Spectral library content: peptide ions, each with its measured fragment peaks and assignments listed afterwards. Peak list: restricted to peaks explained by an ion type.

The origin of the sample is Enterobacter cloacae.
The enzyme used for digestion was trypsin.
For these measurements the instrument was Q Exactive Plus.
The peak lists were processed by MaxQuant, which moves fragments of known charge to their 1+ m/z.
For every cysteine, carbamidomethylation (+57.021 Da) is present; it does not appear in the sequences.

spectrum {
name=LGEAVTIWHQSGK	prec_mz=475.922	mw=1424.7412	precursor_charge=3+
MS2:
101.07 [7] = imm. Q
102.06 [27] = imm. E
110.07 [44] = imm. H
129.10 [57] = y_1-H2O
130.09 [14] = y_1-NH3
143.12 [46] = a_2
147.11 [27] = y_1
159.09 [24] = imm. W
171.11 [48] = b_2
204.13 [10] = y_2
258.11 [59] = int(GEA)
272.16 [7] = a_3
291.17 [12] = y_3
300.16 [12] = b_3
401.22 [13] = y_4-H2O
402.20 [8] = y_4-NH3
419.23 [18] = y_4
528.29 [10] = y_9 2+
538.27 [13] = y_5-H2O
556.28 [48] = y_5
656.84 [8] = y_12 2+
666.39 [43] = b_7-H2O
724.35 [12] = y_6-H2O
742.37 [100] = y_6
855.45 [9] = y_7
956.49 [99] = y_8
1126.60 [13] = y_10
}
Estimated confidence: 0.99

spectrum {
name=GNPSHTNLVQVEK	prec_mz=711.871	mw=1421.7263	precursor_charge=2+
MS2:
101.07 [11] = imm. Q
110.07 [22] = imm. H
129.10 [22] = y_1-H2O
130.09 [10] = y_1-NH3
147.11 [27] = y_1
172.07 [9] = b_2
258.15 [14] = y_2-H2O
276.16 [15] = y_2
322.15 [5] = int(PSH)
375.22 [14] = y_3
503.28 [10] = y_4
524.76 [11] = b_10 2+
525.29 [16] = y_9-H2O 2+
594.26 [6] = b_6
602.35 [6] = y_5
821.40 [5] = b_8
829.48 [16] = y_7
920.46 [11] = b_9
930.53 [36] = y_8
1048.52 [12] = b_10
1067.58 [44] = y_9
1233.65 [35] = y_11-H2O
1251.67 [100] = y_11
}
Estimated confidence: 0.99

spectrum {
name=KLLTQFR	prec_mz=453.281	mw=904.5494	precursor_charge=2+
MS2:
101.07 [5] = imm. Q
101.11 [4] = a_1
112.09 [2] = imm. R-NH3
120.08 [35] = imm. F
158.09 [5] = y_1-NH3
175.12 [21] = y_1
224.18 [4] = b_2-H2O
225.16 [6] = b_2-NH3
242.19 [5] = b_2
322.19 [2] = y_2
337.26 [2] = b_3-H2O
355.27 [3] = b_3
450.25 [3] = y_3
551.30 [28] = y_4
647.35 [3] = y_5-NH3
664.38 [100] = y_5
777.46 [81] = y_6
905.57 [53] = p
}
Estimated confidence: 0.99